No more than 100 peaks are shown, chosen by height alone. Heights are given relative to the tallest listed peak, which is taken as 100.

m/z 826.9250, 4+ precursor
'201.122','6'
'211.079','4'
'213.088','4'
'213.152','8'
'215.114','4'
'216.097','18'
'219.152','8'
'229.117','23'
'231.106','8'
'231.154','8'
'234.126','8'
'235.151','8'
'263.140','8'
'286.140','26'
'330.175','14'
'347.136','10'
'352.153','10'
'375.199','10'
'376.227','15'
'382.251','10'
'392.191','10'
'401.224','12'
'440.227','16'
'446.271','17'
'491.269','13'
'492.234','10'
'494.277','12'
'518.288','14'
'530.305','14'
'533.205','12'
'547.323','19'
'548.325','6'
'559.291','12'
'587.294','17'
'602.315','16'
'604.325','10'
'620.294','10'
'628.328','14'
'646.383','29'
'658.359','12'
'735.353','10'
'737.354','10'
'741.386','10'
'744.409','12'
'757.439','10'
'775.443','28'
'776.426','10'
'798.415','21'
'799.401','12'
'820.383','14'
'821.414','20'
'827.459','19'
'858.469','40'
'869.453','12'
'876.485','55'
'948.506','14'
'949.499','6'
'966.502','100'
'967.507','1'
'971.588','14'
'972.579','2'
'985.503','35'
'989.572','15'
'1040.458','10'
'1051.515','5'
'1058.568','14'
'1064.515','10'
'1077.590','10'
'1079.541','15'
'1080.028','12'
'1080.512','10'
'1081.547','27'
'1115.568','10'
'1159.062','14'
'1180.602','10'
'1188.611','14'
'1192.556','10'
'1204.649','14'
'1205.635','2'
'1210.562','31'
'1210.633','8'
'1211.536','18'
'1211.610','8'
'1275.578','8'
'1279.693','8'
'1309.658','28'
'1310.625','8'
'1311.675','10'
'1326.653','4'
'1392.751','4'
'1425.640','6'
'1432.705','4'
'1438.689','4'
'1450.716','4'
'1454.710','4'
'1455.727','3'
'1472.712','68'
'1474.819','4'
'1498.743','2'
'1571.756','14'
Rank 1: KAVFTVETISAGMGEVLVYVEDPAGHKEEAK
Confidence in the match: high, 99%
PTMs: none; Theoretical neutral mass: 3303.6697 Da; Matched intensity: 57%
Marked peaks: 604.325: y5; 741.386: y6 +H; 798.415: y7 +G; 869.453: y8 +A; 966.502: y9 +P; 1081.547: y10 +D; 1210.562: y11 +E; 1309.658: y12 +V; 1472.712: y13 +Y; 1571.756: y14 +V; 985.503: y18^2; 1079.541: y20^2 +GM; 446.271: b4; 547.323: b5 +T; 646.383: b6 +V; 775.443: b7 +E; 876.485: b8 +T; 989.572: b9 +I; 1204.649: b12 +SAG; 201.122: y2-17; 587.294: y5-17; 948.506: y9-18; 1064.515: y10-17; 1192.556: y11-18; 1454.710: y13-18; 530.305: b5-17; 757.439: b7-18; 858.469: b8-18; 1058.568: b10-18; 213.088: internal-DP; 216.097: internal-SAG; 229.117: internal-VE; 263.140: internal-VY; 286.140: internal-GEV; 376.227: internal-LVY; 548.325: b5+i; 967.507: y9+i

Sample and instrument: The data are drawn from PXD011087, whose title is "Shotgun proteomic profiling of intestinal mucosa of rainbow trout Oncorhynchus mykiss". Source organism: Oncorhynchus mykiss. Sample conditions: material: posterior intestinal mucosa; treatment: mock exposure (sterile tryptic soya broth); time: 3 days post exposure; extract: FASP tryptic digest. The digestion used trypsin. What were the spectra measured on? TripleTOF 5600.